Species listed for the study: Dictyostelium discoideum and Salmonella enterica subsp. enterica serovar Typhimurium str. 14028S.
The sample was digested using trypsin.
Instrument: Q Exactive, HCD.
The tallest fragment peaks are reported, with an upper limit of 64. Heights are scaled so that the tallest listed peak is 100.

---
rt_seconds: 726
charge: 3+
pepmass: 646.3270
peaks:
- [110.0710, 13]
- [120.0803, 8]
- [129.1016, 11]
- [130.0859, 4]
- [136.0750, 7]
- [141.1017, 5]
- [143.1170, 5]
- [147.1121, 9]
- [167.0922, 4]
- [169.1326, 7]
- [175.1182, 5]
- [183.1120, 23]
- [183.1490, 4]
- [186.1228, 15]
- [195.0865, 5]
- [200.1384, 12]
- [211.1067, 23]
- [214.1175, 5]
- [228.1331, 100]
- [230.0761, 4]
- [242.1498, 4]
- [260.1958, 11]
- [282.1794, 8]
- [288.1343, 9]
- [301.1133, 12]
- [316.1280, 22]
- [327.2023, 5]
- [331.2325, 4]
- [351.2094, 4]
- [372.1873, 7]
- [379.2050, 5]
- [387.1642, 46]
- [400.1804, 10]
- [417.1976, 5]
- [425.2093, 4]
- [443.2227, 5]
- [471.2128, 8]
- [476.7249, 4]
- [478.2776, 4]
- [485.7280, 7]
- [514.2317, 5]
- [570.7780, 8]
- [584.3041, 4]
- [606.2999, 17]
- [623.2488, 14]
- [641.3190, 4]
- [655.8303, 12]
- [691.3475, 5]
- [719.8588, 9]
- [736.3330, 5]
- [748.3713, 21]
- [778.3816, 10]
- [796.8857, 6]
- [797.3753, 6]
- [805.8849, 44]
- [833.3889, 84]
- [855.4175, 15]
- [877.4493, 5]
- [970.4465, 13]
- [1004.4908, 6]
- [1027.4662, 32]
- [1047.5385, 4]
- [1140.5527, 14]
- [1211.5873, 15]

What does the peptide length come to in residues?
20 residues in total.

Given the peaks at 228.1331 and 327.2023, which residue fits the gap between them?
The gap comes to 99.0692. The residue that fits is valine (V), residue mass 99.0684.

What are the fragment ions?
175.1182: y1+ +R | 623.2488: y6+ | 736.3330: y7+ +I | 833.3889: y8+ +P | 417.1976: y8++ | 970.4465: y9+ +H | 485.7280: y9++ | 1027.4662: y10+ +G | 514.2317: y10++ | 1140.5527: y11+ +L | 570.7780: y11++ | 1211.5873: y12+ +A | 606.2999: y12++ | 655.8303: y13++ +V | 691.3475: y14++ +A | 719.8588: y15++ +G | 748.3713: y16++ +G | 805.8849: y17++ +N[Deamidated] | 855.4175: y18++ +V | 228.1331: b2+ +LN | 327.2023: b3+ +V | 476.7249: y9-H2O++ | 796.8857: y17-H2O++ | 797.3753: y17-NH3++ | 211.1067: b2-NH3+ | 200.1384: a2+ | 167.0922: GH-CO internal | 186.1228: NV-CO internal | 195.0865: GH internal | 214.1175: NV internal | 230.0761: N[Deamidated]GG internal | 242.1498: AVA internal | 301.1133: N[Deamidated]GGA internal | 379.2050: ALGH internal | 110.0710: imm(H)

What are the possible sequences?
- LNVN[Deamidated]GGAVALGHPIGSSGC[Carbamidomethyl]R [99%]

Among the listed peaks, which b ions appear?
b2 and b3.

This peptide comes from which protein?
Probable acetyl-CoA acetyltransferase (DDB_G0271544, Q86AD9, Dictyostelium discoideum), residues 359 to 378.